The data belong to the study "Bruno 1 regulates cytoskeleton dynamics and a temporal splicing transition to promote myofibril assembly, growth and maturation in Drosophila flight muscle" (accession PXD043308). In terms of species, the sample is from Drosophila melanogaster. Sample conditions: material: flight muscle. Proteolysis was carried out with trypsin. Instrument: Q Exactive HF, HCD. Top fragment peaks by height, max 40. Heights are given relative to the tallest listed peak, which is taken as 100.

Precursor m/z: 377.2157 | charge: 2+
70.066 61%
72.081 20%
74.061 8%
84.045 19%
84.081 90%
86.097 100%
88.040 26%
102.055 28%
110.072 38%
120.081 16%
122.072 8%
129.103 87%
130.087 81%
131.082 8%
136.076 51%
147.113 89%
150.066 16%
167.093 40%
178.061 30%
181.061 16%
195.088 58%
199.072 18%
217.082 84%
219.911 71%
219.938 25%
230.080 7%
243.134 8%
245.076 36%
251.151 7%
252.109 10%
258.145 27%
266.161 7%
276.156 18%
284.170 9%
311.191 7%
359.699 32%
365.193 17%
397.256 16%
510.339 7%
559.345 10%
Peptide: GHGLLEK (prob. 0.99)
Theoretical neutral mass: 752.4181 Da | Explained intensity: 55% | Cleavages seen: 5 of 6 | Neutral mass: 752.417 Da | Residues the ladder does not order: G1-H2
Interpreted peaks: 84.045 immonium E-H2O; 84.081 immonium K-NH3; 86.097 immonium L/I; 102.055 immonium E; 110.072 immonium H; 129.103 y1-H2O; 130.087 y1-NH3; 147.113 y1; 167.093 a2; 195.088 b2; 252.109 b3; 258.145 y2-H2O; 276.156 y2; 365.193 b4; 559.345 y5